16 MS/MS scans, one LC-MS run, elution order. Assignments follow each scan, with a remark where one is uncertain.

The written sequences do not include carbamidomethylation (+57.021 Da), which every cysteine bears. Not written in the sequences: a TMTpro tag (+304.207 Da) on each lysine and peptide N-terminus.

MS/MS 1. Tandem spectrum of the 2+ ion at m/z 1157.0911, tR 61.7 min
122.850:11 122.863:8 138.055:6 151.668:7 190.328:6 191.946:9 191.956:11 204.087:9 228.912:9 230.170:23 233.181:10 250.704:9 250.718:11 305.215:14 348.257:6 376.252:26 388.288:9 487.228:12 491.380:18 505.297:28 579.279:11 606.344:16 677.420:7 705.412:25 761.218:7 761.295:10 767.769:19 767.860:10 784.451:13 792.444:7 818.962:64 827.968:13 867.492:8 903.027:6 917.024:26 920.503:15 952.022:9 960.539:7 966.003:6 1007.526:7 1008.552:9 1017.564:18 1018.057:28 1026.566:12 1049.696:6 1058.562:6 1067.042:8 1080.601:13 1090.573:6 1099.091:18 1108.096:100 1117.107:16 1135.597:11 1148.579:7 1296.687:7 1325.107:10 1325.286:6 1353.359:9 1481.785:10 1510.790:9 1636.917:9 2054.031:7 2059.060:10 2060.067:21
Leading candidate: AETVSQSQKS[Phospho]PVSNY, probability 0.99
PTMs: phosphorylation on S10; Mass error: +5.6 ppm; Bond coverage: 11 of 14; Species: Mus musculus; Measured neutral mass: 2312.168 Da; Cleavage: one end was not made by the enzyme
Annotation:
y5 579.279
b1 376.252
b2 505.297
b3 606.344
b4 705.412
b5 792.444
b6 920.503
b7 1007.526
b8 1135.597
b9^2 784.451
b12^2 966.003
y7-H3PO4 1080.601
y11-H3PO4 1510.790
b10-H3PO4 1636.917
b10-H3PO4^2 818.962
b11-H3PO4^2 867.492
b12-H3PO4^2 917.024
b13-H3PO4^2 960.539
b14-H3PO4^2 1017.564
a1 348.257
a4 677.420
precursor-H3PO4^2 1108.096
precursor-NH3^2 1148.579
tag ion 305.215
b14-H3PO4^2 isotope 1018.057

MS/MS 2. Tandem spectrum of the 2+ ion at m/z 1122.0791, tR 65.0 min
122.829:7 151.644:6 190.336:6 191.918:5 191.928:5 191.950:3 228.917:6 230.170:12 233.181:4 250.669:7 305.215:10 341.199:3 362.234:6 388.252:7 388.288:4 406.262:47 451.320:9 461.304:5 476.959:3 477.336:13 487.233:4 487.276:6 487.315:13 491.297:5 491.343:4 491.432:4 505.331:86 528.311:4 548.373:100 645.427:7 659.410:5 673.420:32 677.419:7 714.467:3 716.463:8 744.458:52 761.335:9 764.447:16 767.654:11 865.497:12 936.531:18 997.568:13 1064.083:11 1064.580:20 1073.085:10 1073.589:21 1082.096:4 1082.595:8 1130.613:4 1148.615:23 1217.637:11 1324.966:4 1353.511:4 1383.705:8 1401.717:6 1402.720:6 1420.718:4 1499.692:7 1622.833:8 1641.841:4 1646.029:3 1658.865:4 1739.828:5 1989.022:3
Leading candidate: TVPAAPSS[Phospho]PDATSEPK, probability 0.95
PTMs: phosphorylation on S8; Mass error: +2.5 ppm; Bond coverage: 11 of 15; Species: Mus musculus; Measured neutral mass: 2242.144 Da; Cleavage: one end was not made by the enzyme
Annotation:
y1 451.320
y2 548.373
y3 677.419
y4 764.447
y5 865.497
y6 936.531
y8 1148.615
y11 1499.692
b1 406.262
b2 505.331
b4 673.420
b5 744.458
y3-H2O 659.410
y9-H3PO4 1217.637
y11-H3PO4 1401.717
b2-H2O 487.315
b8-H3PO4 997.568
a2 477.336
a4 645.427
a5 716.463
precursor-H3PO4^2 1073.085
tag ion 305.215
precursor-H3PO4^2 isotope 1073.589
y11-H3PO4 isotope 1402.720

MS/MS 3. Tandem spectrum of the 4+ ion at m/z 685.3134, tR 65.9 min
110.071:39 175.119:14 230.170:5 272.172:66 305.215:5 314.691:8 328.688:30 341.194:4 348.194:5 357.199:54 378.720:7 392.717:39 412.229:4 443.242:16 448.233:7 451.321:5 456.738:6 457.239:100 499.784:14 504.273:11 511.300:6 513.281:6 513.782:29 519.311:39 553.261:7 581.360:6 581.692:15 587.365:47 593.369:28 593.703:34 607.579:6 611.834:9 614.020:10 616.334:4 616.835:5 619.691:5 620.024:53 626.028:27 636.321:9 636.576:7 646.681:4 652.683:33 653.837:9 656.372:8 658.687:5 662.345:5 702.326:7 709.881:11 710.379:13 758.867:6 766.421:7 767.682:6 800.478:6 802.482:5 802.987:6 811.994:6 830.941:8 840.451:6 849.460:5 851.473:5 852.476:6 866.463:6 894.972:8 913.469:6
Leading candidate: VDHGAEIITQS[Phospho]PS[Phospho]RSSVAS[Phospho]PR, probability 0.20 or VDHGAEIITQS[Phospho]PSRSS[Phospho]VAS[Phospho]PR, probability 0.20 or VDHGAEIITQS[Phospho]PSRS[Phospho]SVAS[Phospho]PR, probability 0.20 or VDHGAEIIT[Phospho]QS[Phospho]PSRSSVAS[Phospho]PR, probability 0.10 or another sequence or form, probability 0.30
The peaks do not settle the modification site.
Measured neutral mass: 2737.224 Da
Annotation (first sequence):
y1 175.119
y2 272.172
b2 519.311
b3 656.372
b3^2 328.688
b4^2 357.199
b5^2 392.717
b6 913.469
b6^2 457.239
b7^2 513.782
y3-H3PO4 341.194
y4-H3PO4 412.229
y5-H3PO4 511.300
y10-H3PO4^2 553.261
b4-H2O^2 348.194
b5-H2O 766.421
b6-H2O^2 448.233
imm(H) 110.071
tag ion 305.215

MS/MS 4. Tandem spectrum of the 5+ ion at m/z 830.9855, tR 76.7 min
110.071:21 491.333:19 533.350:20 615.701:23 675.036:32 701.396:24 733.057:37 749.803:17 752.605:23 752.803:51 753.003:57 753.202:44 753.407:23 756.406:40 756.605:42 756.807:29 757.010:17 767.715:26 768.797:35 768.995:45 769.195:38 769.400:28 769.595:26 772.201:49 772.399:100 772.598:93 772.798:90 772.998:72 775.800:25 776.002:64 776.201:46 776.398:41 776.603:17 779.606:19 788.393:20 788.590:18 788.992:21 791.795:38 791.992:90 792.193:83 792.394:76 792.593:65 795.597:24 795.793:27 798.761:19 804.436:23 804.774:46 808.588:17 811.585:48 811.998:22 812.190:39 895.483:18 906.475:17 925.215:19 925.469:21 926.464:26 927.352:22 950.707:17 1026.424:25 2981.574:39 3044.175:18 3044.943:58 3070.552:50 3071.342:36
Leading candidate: not identified
Measured neutral mass: 4149.891 Da

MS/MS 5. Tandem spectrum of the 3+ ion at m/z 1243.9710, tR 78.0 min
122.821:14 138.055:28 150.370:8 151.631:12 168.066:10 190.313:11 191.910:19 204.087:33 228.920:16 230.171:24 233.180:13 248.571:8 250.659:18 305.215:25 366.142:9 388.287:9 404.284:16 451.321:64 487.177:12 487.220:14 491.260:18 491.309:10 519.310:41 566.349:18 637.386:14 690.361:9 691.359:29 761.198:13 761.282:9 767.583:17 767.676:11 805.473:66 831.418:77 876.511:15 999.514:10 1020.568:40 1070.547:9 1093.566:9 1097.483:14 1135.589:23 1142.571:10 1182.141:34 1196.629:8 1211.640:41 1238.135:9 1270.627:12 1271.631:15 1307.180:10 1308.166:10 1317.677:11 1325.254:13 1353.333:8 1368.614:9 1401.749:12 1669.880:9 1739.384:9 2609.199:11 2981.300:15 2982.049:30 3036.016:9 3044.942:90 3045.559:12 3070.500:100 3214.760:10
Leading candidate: VN[Deamidated]GDAS[Phospho]PAAAEPGAKEELQANGSAPAADK, probability 0.90
PTMs: deamidation on N2 and phosphorylation on S6; Mass error: +5.2 ppm; Bond coverage: 11 of 28; Species: Mus musculus; Measured neutral mass: 3728.891 Da
Annotation:
y1 451.321
y2 566.349
y3 637.386
y5 805.473
y6 876.511
y8 1020.568
b1 404.284
b2 519.310
b4 691.359
b8 1097.483
b11 1368.614
b6-H3PO4 831.418
b8-H3PO4 999.514
b9-H3PO4 1070.547
b11-H3PO4 1270.627
b17-H3PO4^2 1093.566
tag ion 305.215
b11-H3PO4 isotope 1271.631

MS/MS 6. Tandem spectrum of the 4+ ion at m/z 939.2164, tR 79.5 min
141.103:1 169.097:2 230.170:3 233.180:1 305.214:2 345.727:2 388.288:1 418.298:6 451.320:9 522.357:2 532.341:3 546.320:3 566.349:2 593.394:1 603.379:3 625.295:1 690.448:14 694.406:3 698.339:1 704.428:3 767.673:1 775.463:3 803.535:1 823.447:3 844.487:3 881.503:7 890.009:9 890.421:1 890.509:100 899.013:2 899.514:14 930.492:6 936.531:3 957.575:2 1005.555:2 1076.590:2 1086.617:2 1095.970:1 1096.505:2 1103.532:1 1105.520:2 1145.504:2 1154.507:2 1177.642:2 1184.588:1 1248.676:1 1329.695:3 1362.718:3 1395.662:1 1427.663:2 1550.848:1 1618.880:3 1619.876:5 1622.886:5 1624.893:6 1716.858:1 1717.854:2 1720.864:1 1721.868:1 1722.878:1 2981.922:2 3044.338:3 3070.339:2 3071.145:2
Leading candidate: SAT[Phospho]PATDGRAT[Phospho]PATEESTVPATQSSALPAAK picked at isotope +1, probability 0.60 or S[Phospho]ATPATDGRAT[Phospho]PATEESTVPATQSSALPAAK picked at isotope +1, probability 0.20 or another sequence or form, probability 0.20
The peaks do not settle the modification site.
Measured neutral mass: 3752.836 Da (M+1 peak)
Annotation (first sequence):
y1 451.320
y2 522.357
y3 593.394
y4 690.448
y4^2 345.727
y5 803.535
b19^2 1154.507
b3-H3PO4 546.320
b7-H3PO4 930.492
b11-H3PO4 1395.662
b11-H3PO4^2 698.339
b18-H2O^2 1095.970
b19-H3PO4^2 1105.520
b19-H2O^2 1145.504
tag ion 305.214

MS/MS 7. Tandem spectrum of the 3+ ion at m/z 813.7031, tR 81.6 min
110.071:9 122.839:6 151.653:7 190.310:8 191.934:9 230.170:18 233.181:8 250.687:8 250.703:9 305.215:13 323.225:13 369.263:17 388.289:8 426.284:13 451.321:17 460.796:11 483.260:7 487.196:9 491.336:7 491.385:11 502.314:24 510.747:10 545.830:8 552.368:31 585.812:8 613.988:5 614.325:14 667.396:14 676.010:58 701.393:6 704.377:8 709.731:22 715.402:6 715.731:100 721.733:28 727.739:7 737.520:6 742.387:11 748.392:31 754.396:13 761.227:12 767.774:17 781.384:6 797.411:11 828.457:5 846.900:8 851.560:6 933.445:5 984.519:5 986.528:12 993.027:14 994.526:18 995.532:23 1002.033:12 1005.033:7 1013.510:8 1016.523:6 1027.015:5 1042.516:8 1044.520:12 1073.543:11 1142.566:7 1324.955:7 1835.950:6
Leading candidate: KNS[Phospho]T[Phospho]S[Phospho]GSDFDTK, probability 0.95
PTMs: phosphorylation on S3, phosphorylation on T4 and phosphorylation on S5; Mass error: -4.7 ppm; Bond coverage: 7 of 11; Species: Mus musculus; Measured neutral mass: 2438.087 Da
Annotation:
y1 451.321
y2 552.368
y3 667.396
y6 1016.523
y7 1073.543
b1 737.520
b1^2 369.263
b2 851.560
b2^2 426.284
y8-H3PO4 1142.566
b3-H3PO4^2 460.796
tag ion 305.215

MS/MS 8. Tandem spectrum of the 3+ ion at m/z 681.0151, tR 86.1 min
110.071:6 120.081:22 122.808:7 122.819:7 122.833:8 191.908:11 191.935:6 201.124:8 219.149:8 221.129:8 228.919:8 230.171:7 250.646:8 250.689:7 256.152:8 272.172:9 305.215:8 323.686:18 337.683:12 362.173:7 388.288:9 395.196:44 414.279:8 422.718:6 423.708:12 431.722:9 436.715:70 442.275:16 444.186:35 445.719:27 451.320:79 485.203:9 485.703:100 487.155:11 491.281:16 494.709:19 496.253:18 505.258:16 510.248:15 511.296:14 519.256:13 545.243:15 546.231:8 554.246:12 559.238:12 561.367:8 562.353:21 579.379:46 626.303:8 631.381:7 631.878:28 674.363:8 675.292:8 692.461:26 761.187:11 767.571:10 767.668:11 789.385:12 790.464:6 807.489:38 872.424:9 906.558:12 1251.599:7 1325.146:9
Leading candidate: HS[Phospho]YDTFVDLQK, probability 0.99
PTMs: phosphorylation on S2; Mass error: +1.0 ppm; Bond coverage: 8 of 10; Species: Mus musculus; Measured neutral mass: 2040.023 Da; Cleavage: one end was not made by the enzyme
Annotation:
y1 451.320
y2 579.379
y3 692.461
y4 807.489
y5 906.558
b1 442.275
b4^2 444.186
b5^2 494.709
b8^2 675.292
y2-H2O 561.367
y2-NH3 562.353
y4-NH3 790.464
b2-H3PO4 511.296
b2-H3PO4^2 256.152
b3-H3PO4 674.363
b3-H3PO4^2 337.683
b4-H3PO4 789.385
b4-H3PO4^2 395.196
b5-H3PO4^2 445.719
b5-H2O^2 485.703
b6-H3PO4^2 519.256
b6-H2O^2 559.238
b8-H3PO4 1251.599
b8-H3PO4^2 626.303
a1 414.279
int(FVD) 362.173
imm(H) 110.071
imm(F) 120.081
tag ion 305.215

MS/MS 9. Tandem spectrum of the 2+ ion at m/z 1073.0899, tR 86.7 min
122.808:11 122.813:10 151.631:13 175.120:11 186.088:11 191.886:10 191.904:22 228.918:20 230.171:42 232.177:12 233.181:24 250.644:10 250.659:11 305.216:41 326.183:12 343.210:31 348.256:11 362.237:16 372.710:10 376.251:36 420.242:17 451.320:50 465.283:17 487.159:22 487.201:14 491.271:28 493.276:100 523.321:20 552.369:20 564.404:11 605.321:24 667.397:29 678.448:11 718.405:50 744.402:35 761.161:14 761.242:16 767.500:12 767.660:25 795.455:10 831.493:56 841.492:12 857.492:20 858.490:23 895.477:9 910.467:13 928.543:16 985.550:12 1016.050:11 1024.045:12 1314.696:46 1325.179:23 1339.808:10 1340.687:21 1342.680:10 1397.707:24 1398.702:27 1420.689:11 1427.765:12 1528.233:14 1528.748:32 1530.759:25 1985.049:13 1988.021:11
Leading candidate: DGQLLPSSN[Deamidated]YSNIK, probability 0.95
PTMs: deamidation on N9; Mass error: +2.0 ppm; Bond coverage: 8 of 13; Species: Mus musculus; Measured neutral mass: 2144.165 Da
Annotation:
y1 451.320
y2 564.404
y3 678.448
y9 1314.696
y10 1427.765
b1 420.242
b3 605.321
b4 718.405
b5 831.493
b6 928.543
tag ion 305.216

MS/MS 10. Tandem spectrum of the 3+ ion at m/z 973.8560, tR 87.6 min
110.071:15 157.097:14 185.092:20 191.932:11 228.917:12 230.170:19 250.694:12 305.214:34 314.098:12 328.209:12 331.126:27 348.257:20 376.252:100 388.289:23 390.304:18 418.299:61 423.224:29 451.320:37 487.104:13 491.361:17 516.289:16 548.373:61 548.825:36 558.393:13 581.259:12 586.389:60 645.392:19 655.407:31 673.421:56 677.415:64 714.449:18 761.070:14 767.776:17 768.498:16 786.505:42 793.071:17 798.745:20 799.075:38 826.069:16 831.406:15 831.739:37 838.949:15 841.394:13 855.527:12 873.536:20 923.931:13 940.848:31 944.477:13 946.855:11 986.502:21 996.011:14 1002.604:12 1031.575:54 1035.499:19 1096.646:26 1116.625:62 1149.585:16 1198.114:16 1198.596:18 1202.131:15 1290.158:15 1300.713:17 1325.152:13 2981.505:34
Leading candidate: LPEAGVRS[Phospho]PPEGAEIPGAEPEK picked at isotope +1, probability 0.80 or another sequence or form, probability 0.20
Measured neutral mass: 2918.546 Da (M+1 peak)
Annotation:
y1 451.320
y3 677.415
y7 1031.575
y7^2 516.289
b1 418.299
b15^2 944.477
y21-H3PO4^2 1202.131
b8-H3PO4 1096.646
b8-H3PO4^2 548.825
b14-H3PO4^2 838.949
a1 390.304
precursor-H3PO4^3 940.848
int(PPEGAE) 581.259
tag ion 305.214

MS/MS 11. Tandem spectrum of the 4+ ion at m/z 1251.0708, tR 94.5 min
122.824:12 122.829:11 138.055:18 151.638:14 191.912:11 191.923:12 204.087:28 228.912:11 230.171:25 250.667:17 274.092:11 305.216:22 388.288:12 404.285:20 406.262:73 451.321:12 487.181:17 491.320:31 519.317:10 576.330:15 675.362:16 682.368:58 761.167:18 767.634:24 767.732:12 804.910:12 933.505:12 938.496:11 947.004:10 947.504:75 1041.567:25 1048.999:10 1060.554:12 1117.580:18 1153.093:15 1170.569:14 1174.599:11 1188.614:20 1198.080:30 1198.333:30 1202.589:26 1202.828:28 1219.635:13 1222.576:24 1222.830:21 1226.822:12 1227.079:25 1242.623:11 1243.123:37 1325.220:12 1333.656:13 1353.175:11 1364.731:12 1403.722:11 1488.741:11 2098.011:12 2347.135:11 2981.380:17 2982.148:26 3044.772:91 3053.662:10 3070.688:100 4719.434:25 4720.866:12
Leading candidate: TPGDFNYAYQKPENAAGSPDEEDY[Phospho]DY[Phospho]ESQEKTIR picked at isotope +1, probability 0.35 or TPGDFNYAYQKPENAAGS[Phospho]PDEEDYDY[Phospho]ESQEKTIR picked at isotope +1, probability 0.05 or TPGDFNYAYQKPENAAGS[Phospho]PDEEDYDYES[Phospho]QEKTIR picked at isotope +1, probability 0.05 or TPGDFNYAYQKPENAAGSPDEEDY[Phospho]DYES[Phospho]QEKTIR picked at isotope +1, probability 0.05 or another sequence or form, probability 0.50
The peaks do not settle the modification site.
Measured neutral mass: 5000.254 Da (M+1 peak)
Annotation (first sequence):
b1 406.262
b4 675.362
b8 1170.569
b9 1333.656
b11^2 947.504
b13^2 1060.554
b14^2 1117.580
b15^2 1153.093
b16^2 1188.614
b11-H2O^2 938.496
tag ion 305.216

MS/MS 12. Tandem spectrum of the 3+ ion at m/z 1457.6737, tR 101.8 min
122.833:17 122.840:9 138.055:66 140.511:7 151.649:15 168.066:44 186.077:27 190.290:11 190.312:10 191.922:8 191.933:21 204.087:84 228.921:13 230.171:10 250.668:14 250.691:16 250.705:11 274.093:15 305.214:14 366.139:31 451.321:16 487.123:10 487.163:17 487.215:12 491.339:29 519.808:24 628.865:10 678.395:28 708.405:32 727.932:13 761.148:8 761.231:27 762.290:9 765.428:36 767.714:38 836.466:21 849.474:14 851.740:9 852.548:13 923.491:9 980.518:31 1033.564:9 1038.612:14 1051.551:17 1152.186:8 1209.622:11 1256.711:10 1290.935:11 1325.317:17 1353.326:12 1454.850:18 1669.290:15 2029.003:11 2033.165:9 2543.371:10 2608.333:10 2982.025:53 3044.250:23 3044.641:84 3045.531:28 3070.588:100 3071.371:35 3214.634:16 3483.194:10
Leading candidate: DKADFAVVAGDEAS[Phospho]PTTGGSS[Phospho]GENEGTAGSAGPCK picked at isotope +1, probability 0.25 or DKADFAVVAGDEAS[Phospho]PTTGGS[Phospho]SGENEGTAGSAGPCK picked at isotope +1, probability 0.25 or DKADFAVVAGDEAS[Phospho]PTT[Phospho]GGSSGENEGTAGSAGPCK picked at isotope +1, probability 0.10 or DKADFAVVAGDEAS[Phospho]PT[Phospho]TGGSSGENEGTAGSAGPCK picked at isotope +1, probability 0.10 or another sequence or form, probability 0.30
The peaks do not settle the modification site.
Measured neutral mass: 4369.999 Da (M+1 peak)
Annotation (first sequence):
y1 451.321
y3 708.405
y4 765.428
y5 836.466
y6 923.491
y7 980.518
y8 1051.551
y10 1209.622
b2 852.548
b4 1038.612
b4^2 519.808
b6 1256.711
b6^2 628.865
b7^2 678.395
b8 1454.850
b8^2 727.932
b11^2 849.474
tag ion 305.214

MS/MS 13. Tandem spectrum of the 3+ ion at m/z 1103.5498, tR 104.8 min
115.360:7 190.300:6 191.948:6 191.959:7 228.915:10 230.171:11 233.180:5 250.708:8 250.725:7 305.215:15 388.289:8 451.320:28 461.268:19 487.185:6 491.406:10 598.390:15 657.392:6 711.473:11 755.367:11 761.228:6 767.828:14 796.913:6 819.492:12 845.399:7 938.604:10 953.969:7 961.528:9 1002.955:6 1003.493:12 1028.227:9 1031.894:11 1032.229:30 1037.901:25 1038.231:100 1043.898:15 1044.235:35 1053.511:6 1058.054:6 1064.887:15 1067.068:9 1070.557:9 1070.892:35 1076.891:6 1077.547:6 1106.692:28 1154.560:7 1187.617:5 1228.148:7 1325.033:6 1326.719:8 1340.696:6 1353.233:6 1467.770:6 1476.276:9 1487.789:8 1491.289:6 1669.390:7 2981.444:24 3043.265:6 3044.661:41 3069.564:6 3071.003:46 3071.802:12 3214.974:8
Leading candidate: SS[Phospho]PVPRS[Phospho]PDREDGEEVPAGGILFK picked at isotope +1, probability 0.75 or S[Phospho]SPVPRS[Phospho]PDREDGEEVPAGGILFK picked at isotope +1, probability 0.15
The peaks do not settle the modification site.
Species: Mus musculus; Measured neutral mass: 3307.628 Da (M+1 peak)
Annotation (first sequence):
y1 451.320
y2 598.390
y3 711.473
y6 938.604
y8 1106.692
y17^2 1067.068
b4 755.367
y17-H2O^2 1058.054
y20-H3PO4^2 1228.148
b2-H3PO4 461.268
b4-H3PO4 657.392
b7-H3PO4 1077.547
b12-H3PO4^2 845.399
b15-H3PO4^2 1002.955
precursor-H3PO4^3 1070.557
tag ion 305.215
precursor-H3PO4^3 isotope 1070.892

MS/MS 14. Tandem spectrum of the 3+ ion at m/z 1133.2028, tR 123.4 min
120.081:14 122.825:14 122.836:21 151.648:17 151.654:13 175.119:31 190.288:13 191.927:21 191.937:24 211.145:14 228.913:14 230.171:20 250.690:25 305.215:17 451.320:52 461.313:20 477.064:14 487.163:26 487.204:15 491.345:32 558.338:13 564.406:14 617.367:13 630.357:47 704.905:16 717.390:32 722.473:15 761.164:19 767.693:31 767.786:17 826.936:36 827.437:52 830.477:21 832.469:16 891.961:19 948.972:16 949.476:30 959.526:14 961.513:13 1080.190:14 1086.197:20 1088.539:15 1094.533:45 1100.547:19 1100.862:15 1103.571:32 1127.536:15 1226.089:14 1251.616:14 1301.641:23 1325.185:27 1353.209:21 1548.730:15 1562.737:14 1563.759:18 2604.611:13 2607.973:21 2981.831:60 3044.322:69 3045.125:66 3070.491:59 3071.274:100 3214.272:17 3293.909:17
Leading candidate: RPLLEGSGFFEDEDTS[Phospho]EGSELSPASSLR picked at isotope +1, probability 0.75 or RPLLEGSGFFEDEDT[Phospho]SEGSELSPASSLR picked at isotope +1, probability 0.10 or RPLLEGSGFFEDEDTSEGS[Phospho]ELSPASSLR picked at isotope +1, probability 0.10
The peaks do not settle the modification site.
Species: Mus musculus; Measured neutral mass: 3396.587 Da (M+1 peak)
Annotation (first sequence):
y1 175.119
y6 630.357
y7 717.390
y8 830.477
y9 959.526
y11 1103.571
b1 461.313
b10^2 704.905
b12^2 826.936
b14^2 948.972
y13-H3PO4 1301.641
imm(F) 120.081
tag ion 305.215
b12^2 isotope 827.437
b14^2 isotope 949.476

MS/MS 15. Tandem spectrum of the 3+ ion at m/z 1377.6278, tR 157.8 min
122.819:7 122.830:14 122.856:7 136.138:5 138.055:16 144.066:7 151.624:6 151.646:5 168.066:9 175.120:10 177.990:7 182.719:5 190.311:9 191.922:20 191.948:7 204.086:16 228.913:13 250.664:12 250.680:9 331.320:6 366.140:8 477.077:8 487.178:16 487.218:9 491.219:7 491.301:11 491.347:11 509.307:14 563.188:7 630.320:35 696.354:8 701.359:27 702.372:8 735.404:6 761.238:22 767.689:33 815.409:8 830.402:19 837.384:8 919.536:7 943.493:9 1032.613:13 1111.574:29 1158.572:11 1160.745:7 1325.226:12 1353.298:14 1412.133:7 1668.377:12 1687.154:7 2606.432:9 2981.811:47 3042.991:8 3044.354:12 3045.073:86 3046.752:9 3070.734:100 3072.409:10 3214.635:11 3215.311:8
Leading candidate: GFPELALGT[Phospho]QDAGSEGAADDVAPSS[Phospho]PNPALEAPTQER picked at isotope +1, probability 0.45 or GFPELALGTQDAGS[Phospho]EGAADDVAPSS[Phospho]PNPALEAPTQER picked at isotope +1, probability 0.30 or GFPELALGTQDAGSEGAADDVAPS[Phospho]S[Phospho]PNPALEAPTQER picked at isotope +1, probability 0.05 or another sequence or form, probability 0.20
The peaks do not settle the modification site.
Measured neutral mass: 4129.862 Da (M+1 peak)
Annotation (first sequence):
y1 175.120
y5 630.320
y6 701.359
y7 830.402
y8 943.493
y10 1111.574
y15^2 837.384
b2 509.307
b4 735.404
b6 919.536
b7 1032.613
y13-H3PO4^2 696.354
b2-H2O 491.301
int(PSS[Phospho]PN) 563.188

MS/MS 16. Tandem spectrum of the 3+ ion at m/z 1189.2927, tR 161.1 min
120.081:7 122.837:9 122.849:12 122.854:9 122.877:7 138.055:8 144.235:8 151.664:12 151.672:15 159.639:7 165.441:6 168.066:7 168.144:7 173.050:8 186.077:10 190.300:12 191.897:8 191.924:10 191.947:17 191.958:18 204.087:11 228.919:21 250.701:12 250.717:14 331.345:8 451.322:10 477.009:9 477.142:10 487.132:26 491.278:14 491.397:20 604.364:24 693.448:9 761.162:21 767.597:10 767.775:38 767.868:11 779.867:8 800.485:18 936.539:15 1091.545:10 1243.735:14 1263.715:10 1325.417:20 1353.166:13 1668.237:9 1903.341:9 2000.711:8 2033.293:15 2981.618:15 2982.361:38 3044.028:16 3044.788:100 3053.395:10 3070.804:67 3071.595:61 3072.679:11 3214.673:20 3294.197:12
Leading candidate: ADLPVITIDPAS[Phospho]PQSPESVDLVNEELK picked at isotope +1, probability 0.30 or ADLPVIT[Phospho]IDPASPQSPESVDLVNEELK picked at isotope +1, probability 0.30 or ADLPVITIDPASPQS[Phospho]PESVDLVNEELK picked at isotope +1, probability 0.20 or ADLPVITIDPASPQSPES[Phospho]VDLVNEELK picked at isotope +1, probability 0.05
The peaks do not settle the modification site.
Species: Mus musculus; Measured neutral mass: 3564.856 Da (M+1 peak)
Annotation (first sequence):
y1 451.322
y3 693.448
y5 936.539
y8 1263.715
b2 491.278
b3 604.364
b5 800.485

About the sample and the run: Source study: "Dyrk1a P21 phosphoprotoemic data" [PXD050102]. The analysed material came from Mus musculus. Sample conditions: material: whole brain; time: postnatal day 21; extract: phosphopeptide immunoaffinity enrichment. Proteins were proteolysed with trypsin. Fragmentation by HCD; spectra measured on Orbitrap Fusion.